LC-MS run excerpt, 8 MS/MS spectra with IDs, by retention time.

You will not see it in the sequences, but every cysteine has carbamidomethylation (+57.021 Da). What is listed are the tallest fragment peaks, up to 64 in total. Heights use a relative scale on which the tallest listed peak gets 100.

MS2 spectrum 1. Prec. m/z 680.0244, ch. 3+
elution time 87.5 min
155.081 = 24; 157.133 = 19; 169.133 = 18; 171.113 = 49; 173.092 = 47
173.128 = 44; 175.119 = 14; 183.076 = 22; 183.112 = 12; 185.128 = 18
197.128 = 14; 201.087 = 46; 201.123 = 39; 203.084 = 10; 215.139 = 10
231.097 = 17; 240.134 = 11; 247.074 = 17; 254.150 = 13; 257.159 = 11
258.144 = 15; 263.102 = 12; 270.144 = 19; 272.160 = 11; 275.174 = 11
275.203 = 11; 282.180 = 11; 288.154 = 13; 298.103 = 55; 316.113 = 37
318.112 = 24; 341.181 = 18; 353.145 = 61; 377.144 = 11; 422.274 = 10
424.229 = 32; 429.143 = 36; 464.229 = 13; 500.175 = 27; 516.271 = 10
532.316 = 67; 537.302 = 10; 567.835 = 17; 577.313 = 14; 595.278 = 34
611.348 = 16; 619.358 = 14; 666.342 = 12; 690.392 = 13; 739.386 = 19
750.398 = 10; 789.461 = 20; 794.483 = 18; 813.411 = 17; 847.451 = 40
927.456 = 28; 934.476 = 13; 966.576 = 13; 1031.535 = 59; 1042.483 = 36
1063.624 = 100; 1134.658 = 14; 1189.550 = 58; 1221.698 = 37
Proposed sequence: EADMAVTVSAPTAGHLLVQK (fairly high)
Fragment matches: 275.174 -> y2+, 794.483 -> y7+, 966.576 -> y9+, 1063.624 -> y10+, 532.316 -> y10++, 1134.658 -> y11+, 567.835 -> y11++, 1221.698 -> y12+, 611.348 -> y12++, 201.087 -> b2+, 316.113 -> b3+, 257.159 -> y2-H2O+, 258.144 -> y2-NH3+, 183.076 -> b2-H2O+, 298.103 -> b3-H2O+, 429.143 -> b4-H2O+, 500.175 -> b5-H2O+, 173.092 -> a2+, 254.150 -> int. AVT-H2O, 270.144 -> int. APT, 272.160 -> int. AVT, 288.154 -> int. TVS, 318.112 -> int. ADM, 341.181 -> int. APTA, 577.313 -> int. PTAGHL
Looks chimeric with: AVFDNFEDFKK, 2+, precursor 680.33. Ions: 171.113 -> b2+, 422.274 -> y3+, 537.302 -> y4+, 666.342 -> y5+, 813.411 -> y6+, 927.456 -> y7+, 1042.483 -> y8+, 1189.550 -> y9+

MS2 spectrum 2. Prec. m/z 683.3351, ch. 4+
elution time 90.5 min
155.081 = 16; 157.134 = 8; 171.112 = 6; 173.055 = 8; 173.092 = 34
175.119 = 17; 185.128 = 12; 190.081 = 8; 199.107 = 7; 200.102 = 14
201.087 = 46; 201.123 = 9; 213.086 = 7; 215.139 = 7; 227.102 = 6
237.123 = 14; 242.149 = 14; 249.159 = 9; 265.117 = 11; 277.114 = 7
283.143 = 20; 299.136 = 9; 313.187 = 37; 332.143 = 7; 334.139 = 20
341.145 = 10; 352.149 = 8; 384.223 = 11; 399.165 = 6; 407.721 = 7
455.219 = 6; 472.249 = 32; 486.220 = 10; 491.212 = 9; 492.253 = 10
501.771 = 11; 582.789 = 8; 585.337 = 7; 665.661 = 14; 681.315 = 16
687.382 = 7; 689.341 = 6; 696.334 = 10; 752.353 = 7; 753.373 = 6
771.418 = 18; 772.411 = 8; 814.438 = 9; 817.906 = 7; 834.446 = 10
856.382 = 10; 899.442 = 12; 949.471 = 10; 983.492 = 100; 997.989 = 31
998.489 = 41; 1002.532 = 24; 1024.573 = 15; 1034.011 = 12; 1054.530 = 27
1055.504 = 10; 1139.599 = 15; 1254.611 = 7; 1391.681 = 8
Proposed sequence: AEISTYAPTYEIHDHPAFTNSPLR (fairly high)
Fragment matches: 175.119 -> y1+, 687.382 -> y6+, 834.446 -> y7+, 1002.532 -> y9+, 501.771 -> y9++, 1139.599 -> y10+, 1254.611 -> y11+, 1391.681 -> y12+, 949.471 -> y16++, 997.989 -> y17++, 665.661 -> y17+++, 689.341 -> y18+++, 201.087 -> b2+, 173.092 -> a2+, 299.136 -> int. NSP, 334.139 -> int. STY-H2O, 352.149 -> int. STY, 491.212 -> int. PTYE, 998.489 -> y17++ isotope

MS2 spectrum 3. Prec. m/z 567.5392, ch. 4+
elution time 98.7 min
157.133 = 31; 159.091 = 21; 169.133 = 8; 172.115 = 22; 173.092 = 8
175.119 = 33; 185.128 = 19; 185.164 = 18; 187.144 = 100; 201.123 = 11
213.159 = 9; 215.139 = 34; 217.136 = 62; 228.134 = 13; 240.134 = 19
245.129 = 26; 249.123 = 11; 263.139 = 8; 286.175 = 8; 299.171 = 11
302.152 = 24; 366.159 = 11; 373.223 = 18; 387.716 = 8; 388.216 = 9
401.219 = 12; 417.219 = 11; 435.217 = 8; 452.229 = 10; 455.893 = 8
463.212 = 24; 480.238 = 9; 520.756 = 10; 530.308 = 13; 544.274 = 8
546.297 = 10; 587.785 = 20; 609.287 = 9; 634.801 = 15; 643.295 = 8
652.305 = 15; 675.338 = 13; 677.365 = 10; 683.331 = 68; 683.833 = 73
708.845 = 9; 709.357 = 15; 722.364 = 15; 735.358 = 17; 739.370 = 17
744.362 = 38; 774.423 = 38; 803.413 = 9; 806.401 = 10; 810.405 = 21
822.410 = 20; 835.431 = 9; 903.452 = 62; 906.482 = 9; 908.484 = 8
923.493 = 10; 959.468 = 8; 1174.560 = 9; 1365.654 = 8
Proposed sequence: MIEKPFGVPPMHPANMAMLR (fairly high)
Fragment matches: 175.119 -> y1+, 735.358 -> y6+, 806.401 -> y7+, 903.452 -> y8+, 452.229 -> y8++, 520.756 -> y9++, 634.801 -> y11++, 1365.654 -> y12+, 683.331 -> y12++, 455.893 -> y12+++, 245.129 -> b2+, 803.413 -> b7+, 722.364 -> b13-H2O++, 217.136 -> a2+, 302.152 -> int. PFG, 366.159 -> int. PMH, 373.223 -> int. KPF, 401.219 -> int. PFGV, 463.212 -> int. PPMH, 683.833 -> y12++ isotope
Looks chimeric with: ARPDAVEALPFLGQGR, 3+, precursor 566.31. Ions: 417.219 -> y4+, 739.370 -> b7+, 774.423 -> y7+, 810.405 -> b8+, 923.493 -> b9+

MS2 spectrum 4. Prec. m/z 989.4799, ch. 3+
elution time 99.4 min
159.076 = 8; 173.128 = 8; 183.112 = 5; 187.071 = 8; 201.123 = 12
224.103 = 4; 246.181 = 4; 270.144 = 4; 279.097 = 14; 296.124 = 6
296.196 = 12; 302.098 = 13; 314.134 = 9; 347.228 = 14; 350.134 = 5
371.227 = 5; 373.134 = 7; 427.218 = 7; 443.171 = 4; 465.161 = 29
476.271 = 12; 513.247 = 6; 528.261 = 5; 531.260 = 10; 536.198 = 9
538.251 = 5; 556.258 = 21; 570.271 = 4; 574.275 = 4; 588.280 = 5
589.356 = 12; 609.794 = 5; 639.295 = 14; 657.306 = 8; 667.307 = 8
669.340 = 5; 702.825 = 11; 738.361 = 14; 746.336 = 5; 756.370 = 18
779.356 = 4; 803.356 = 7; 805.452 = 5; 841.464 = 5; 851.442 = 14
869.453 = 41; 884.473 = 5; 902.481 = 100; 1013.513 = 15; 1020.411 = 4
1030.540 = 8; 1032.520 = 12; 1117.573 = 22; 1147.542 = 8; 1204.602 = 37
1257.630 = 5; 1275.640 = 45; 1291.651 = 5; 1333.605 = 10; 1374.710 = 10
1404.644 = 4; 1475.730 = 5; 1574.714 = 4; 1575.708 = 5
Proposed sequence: VTIGCGPAIYDADASTVASSQPSELETVK (high)
Fragment matches: 246.181 -> y2+, 347.228 -> y3+, 476.271 -> y4+, 589.356 -> y5+, 902.481 -> y8+, 1030.540 -> y9+, 1117.573 -> y10+, 1204.602 -> y11+, 1275.640 -> y12+, 1374.710 -> y13+, 201.123 -> b2+, 371.227 -> b4+, 531.260 -> b5+, 588.280 -> b6+, 756.370 -> b8+, 869.453 -> b9+, 1032.520 -> b10+, 1147.542 -> b11+, 1333.605 -> b13+, 1404.644 -> b14+, 884.473 -> y8-H2O+, 1013.513 -> y9-NH3+, 1257.630 -> y12-H2O+, 183.112 -> b2-H2O+, 296.196 -> b3-H2O+, 513.247 -> b5-H2O+, 570.271 -> b6-H2O+, 738.361 -> b8-H2O+, 851.442 -> b9-H2O+, 1574.714 -> b16-H2O+, 173.128 -> a2+, 841.464 -> a9+, 159.076 -> int. AS, 187.071 -> int. DA, 279.097 -> int. YD, 296.124 -> int. PSE-H2O, 302.098 -> int. DAD, 314.134 -> int. PSE, 350.134 -> int. YDA, 373.134 -> int. DADA, 427.218 -> int. PSEL, 465.161 -> int. YDAD, 556.258 -> int. PSELE, 657.306 -> int. PSELET, 1575.708 -> b16-H2O+ isotope

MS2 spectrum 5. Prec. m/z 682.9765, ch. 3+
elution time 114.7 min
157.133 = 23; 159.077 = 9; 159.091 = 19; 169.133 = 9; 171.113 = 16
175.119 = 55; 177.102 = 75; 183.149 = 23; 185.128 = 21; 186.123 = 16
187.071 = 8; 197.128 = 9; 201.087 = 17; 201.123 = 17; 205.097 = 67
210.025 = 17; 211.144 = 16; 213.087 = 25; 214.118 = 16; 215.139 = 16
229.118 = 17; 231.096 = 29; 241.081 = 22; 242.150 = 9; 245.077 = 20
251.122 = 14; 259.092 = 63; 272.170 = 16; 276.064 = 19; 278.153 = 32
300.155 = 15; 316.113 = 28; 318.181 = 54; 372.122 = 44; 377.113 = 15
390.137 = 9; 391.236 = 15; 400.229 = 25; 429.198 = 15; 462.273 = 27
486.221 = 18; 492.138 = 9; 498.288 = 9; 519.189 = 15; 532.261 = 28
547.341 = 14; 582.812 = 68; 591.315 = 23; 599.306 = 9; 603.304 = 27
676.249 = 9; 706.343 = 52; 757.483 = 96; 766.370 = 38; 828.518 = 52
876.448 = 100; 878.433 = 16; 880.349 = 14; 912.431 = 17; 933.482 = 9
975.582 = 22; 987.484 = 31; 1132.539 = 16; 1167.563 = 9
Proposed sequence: GFLADCTDYQGLDEALMK (high)
Fragment matches: 278.153 -> y2+, 391.236 -> y3+, 462.273 -> y4+, 591.315 -> y5+, 706.343 -> y6+, 876.448 -> y8+, 1167.563 -> y10+, 205.097 -> b2+, 318.181 -> b3+, 880.349 -> b8+, 987.484 -> y9-NH3+, 177.102 -> a2+, 300.155 -> int. LAD, 316.113 -> int. DEA, 377.113 -> int. DCT, 429.198 -> int. LDEA, 492.138 -> int. DCTD

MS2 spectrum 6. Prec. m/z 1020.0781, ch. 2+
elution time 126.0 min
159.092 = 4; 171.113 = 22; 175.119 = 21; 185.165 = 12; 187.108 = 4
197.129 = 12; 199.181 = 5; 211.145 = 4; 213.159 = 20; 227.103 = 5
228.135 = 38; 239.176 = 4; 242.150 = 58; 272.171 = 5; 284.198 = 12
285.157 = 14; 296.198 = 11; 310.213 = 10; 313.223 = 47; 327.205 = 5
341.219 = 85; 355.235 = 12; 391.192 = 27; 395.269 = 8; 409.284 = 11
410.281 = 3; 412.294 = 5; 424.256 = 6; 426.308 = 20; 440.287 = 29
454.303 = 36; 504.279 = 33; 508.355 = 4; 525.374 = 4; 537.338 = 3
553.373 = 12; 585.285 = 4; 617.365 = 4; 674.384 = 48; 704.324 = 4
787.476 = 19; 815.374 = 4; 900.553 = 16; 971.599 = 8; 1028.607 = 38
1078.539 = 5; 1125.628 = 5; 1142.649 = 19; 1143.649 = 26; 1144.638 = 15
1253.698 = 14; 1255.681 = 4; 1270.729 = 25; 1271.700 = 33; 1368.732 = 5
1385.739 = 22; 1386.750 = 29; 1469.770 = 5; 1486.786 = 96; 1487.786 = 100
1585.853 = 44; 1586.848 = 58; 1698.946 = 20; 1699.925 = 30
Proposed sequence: IGAVLVTDQNGALLGILSER (high)
Fragment matches: 175.119 -> y1+, 391.192 -> y3+, 504.279 -> y4+, 617.365 -> y5+, 674.384 -> y6+, 787.476 -> y7+, 900.553 -> y8+, 971.599 -> y9+, 1028.607 -> y10+, 1142.649 -> y11+, 1270.729 -> y12+, 1385.739 -> y13+, 1486.786 -> y14+, 1585.853 -> y15+, 1698.946 -> y16+, 171.113 -> b2+, 242.150 -> b3+, 341.219 -> b4+, 454.303 -> b5+, 553.373 -> b6+, 1125.628 -> y11-NH3+, 1253.698 -> y12-NH3+, 1469.770 -> y14-NH3+, 313.223 -> a4+, 426.308 -> a5+, 525.374 -> a6+, 185.165 -> int. VL-CO, 213.159 -> int. VL, 228.135 -> int. GAV, 284.198 -> int. AVL, 355.235 -> int. GALL, 1143.649 -> y11+ isotope, 1386.750 -> y13+ isotope, 1487.786 -> y14+ isotope, 1586.848 -> y15+ isotope

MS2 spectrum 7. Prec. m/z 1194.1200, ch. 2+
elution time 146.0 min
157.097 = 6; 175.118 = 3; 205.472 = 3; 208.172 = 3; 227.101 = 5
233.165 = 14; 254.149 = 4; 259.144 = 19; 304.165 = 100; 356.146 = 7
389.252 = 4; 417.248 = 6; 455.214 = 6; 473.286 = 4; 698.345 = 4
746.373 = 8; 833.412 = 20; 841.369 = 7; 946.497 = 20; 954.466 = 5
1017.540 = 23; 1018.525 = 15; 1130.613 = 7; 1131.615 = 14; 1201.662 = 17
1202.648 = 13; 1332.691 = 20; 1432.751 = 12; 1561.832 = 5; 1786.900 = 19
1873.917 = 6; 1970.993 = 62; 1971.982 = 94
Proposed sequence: GVFIPSPEEVMALALSSGEQVAR (high)
Fragment matches: 175.118 -> y1+, 473.286 -> y4+, 746.373 -> y7+, 833.412 -> y8+, 946.497 -> y9+, 1017.540 -> y10+, 1130.613 -> y11+, 1201.662 -> y12+, 1332.691 -> y13+, 1786.900 -> y17+, 1873.917 -> y18+, 1970.993 -> y19+, 157.097 -> b2+, 304.165 -> b3+, 417.248 -> b4+, 389.252 -> a4+, 227.101 -> int. PE, 356.146 -> int. PEE, 455.214 -> int. PEEV, 1971.982 -> y19+ isotope

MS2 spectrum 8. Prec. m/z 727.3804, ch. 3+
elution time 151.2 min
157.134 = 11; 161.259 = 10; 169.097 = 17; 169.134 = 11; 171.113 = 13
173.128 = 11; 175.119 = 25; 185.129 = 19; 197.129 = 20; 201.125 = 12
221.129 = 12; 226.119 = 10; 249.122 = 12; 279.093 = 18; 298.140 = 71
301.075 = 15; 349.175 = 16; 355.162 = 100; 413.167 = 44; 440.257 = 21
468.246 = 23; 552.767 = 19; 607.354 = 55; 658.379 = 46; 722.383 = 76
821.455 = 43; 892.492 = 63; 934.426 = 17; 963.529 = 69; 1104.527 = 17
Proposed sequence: FTQAEIDEVALAAVDTFLAR (fairly high)
Fragment matches: 175.119 -> y1+, 607.354 -> y5+, 722.383 -> y6+, 821.455 -> y7+, 892.492 -> y8+, 963.529 -> y9+, 249.122 -> b2+, 934.426 -> b8+, 1104.527 -> b10+, 221.129 -> a2+, 157.134 -> int. AL-CO, 171.113 -> int. VA, 185.129 -> int. AL

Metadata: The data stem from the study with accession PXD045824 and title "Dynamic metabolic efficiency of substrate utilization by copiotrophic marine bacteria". The study covers Alteromonas macleodii and Ruegeria pomeroyi DSS-3. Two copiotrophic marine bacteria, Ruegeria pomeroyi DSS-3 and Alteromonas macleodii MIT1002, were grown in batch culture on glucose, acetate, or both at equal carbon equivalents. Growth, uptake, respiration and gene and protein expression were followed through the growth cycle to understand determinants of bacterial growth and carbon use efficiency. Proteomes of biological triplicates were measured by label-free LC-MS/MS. Experimental condition: strain: DSS-3; material: cells; medium: acetate. Peptides were produced with trypsin as the protease. Instrument = Orbitrap Fusion.